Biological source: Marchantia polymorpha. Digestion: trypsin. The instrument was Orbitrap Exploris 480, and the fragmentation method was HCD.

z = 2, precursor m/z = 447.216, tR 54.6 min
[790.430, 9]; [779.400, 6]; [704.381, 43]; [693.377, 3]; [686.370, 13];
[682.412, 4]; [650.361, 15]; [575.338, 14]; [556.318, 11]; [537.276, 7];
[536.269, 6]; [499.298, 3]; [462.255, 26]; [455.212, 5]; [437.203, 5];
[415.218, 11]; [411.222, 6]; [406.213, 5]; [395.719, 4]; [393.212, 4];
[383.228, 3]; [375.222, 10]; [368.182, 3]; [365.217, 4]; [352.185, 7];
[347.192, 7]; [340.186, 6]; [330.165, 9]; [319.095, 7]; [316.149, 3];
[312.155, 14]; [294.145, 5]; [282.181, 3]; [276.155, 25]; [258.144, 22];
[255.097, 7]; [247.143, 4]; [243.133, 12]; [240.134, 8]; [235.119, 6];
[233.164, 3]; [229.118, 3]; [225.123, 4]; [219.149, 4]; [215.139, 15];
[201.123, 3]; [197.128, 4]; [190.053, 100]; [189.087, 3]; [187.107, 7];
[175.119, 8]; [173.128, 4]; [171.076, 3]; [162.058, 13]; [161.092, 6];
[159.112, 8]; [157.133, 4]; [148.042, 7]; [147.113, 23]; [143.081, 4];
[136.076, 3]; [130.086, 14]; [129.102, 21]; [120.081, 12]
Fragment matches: y1 at 147.113, y2 at 276.155, y3 at 375.222, y4 at 462.255, y5 at 575.338, y6 at 704.381, b1 at 190.053, b2 at 319.095, y1-H2O at 129.102, y1-NH3 at 130.086, y2-H2O at 258.144, y6-H2O at 686.370, b2-CH4SO at 255.097, b3-CH4SO at 368.182, b4-CH4SO at 455.212, a1 at 162.058, precursor-CH4SO 2+ at 415.218, int SV-CO at 159.112, int LS-CO at 173.128, int SV at 187.107, int LS at 201.123, int EL-CO at 215.139, int EL-H2O at 225.123, int VE at 229.118, int EL at 243.133, int ELS-H2O at 312.155, int SVE at 316.149, int ELS at 330.165
What it could be:
#1 (ac)-M(ox)ELSVEK (99%)
PTMs: acetylation on the N-terminus and oxidation on M1
Chemical formula: C37H64N8O15S
Intensity explained: 69%
Cleavages seen: 6 of 6
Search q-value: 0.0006
Source protein: Adenosylhomocysteinase (AXG93_4360s1170, A0A176W2L4)
Residues: 116-122
Organism: Marchantia polymorpha
Order not fixed by the main ion series: none